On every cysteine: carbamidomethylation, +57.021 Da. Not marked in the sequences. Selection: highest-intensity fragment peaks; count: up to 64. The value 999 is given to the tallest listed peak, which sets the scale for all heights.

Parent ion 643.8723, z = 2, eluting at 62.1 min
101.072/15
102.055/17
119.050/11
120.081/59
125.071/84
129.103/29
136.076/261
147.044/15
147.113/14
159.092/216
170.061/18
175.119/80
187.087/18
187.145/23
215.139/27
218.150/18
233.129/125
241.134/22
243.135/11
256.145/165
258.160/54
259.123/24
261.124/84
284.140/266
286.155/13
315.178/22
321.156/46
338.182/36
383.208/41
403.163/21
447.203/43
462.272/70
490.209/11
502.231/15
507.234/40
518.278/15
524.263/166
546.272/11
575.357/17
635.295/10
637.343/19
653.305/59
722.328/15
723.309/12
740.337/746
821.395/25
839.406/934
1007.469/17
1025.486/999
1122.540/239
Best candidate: IEQDLIIPFAK, probability 0.90
PTMs: none
Calculated mass: 1285.7282 Da
Matched intensity: 5%
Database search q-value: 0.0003
Protein match: tRNA pseudouridine synthase B (truB, A0A0B7GYY1)
Measured neutral mass: 1285.730 Da
Ion assignments: 462.272 -> y4, 120.081 -> imm F, 129.103 -> y1-H2O, 215.139 -> a2, 218.150 -> y2, 102.055 -> imm E, 575.357 -> y5, 101.072 -> imm Q, 147.113 -> y1, 243.135 -> b2
Probably co-isolated: YPWVSEWYR/2 at m/z 643.30, with 175.119 -> y1, 261.124 -> b2, 338.182 -> y2, 447.203 -> b3, 524.263 -> y3, 546.272 -> b4, 653.305 -> y4, 740.337 -> y5, 839.406 -> y6, 1025.486 -> y7, 1122.540 -> y8

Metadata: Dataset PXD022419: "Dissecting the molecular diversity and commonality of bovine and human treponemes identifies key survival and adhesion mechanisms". Sample details: organism: Treponema phagedenis; material: cell pellet. The digestion used trypsin. For these measurements the instrument was Q Exactive.